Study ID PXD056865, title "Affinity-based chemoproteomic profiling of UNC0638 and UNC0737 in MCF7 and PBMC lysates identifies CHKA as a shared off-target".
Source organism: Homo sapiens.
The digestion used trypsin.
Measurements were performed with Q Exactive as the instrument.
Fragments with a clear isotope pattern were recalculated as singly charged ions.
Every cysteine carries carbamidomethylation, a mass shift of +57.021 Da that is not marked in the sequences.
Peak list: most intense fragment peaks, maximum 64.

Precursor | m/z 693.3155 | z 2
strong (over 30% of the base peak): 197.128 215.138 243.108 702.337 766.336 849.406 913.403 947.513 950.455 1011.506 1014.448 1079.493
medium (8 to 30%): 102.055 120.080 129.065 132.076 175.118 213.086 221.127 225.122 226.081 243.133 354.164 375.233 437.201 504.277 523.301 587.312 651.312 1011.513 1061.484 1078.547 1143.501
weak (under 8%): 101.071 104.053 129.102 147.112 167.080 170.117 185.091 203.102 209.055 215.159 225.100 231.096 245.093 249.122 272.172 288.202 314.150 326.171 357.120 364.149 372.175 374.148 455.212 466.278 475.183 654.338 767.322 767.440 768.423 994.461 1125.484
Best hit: EIETFDM(ox)ESLR
Conf.: 99%
Mods: oxidation on M7 | Molecular formula: C58H92N14O23S | Mass error: -1.2 ppm | Intensity explained: 68% | Bond coverage: 9 of 10 | Protein: Serine/threonine-protein kinase TAO3 (TAOK3, Q9H2K8) | Location: 871-881 | Precursor neutral mass: 1384.616 Da
Peak assignments: a1 102.06, Imm-M 104.05, Imm-F 120.08, y1 175.12, internal ET-28 203.10, internal ET-18 213.09, a2 215.14, internal TF-28 221.13, b2-18 225.12, internal ET 231.10, b2 243.13, internal TF 249.12, y2 288.20, b3-18 354.16, internal TFD 364.15, b3 372.18, y3 375.23, b4-18 455.21, y4 504.28, y5-64 587.31, y5 651.31, y6-64 702.34, y6 766.34, y7-64 849.41, y7 913.40, y8-64 950.46, y8 1014.45, y9-64 1079.49, y9-18 1125.48, y9 1143.50